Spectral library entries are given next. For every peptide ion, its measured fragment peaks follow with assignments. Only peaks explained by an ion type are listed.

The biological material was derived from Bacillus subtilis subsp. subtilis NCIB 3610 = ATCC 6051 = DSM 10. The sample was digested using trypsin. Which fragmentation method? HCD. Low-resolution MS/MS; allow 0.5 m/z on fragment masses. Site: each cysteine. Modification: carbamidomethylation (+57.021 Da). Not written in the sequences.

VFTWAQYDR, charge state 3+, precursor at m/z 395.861
219.1 <12> a2
247.1 <27> b2
290.1 <48> y2
453.1 <100> y3
454.1 <33> y3 M+1
581.2 <35> y4
582.3 <14> y4 M+1
652.2 <13> y5
Conf.: near certain

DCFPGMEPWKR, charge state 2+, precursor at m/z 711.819
248.1 <18> a2
276.1 <65> b2
500.9 <55> y8^2
574.4 <13> y9^2
586.4 <65> y4
587.4 <13> y4 M+1
690.2 <13> b6-18
903.5 <31> y7
1000.4 <100> y8
1001.5 <44> y8 M+1
1147.5 <10> y9
1148.5 <7> y9 M+1
Conf.: near certain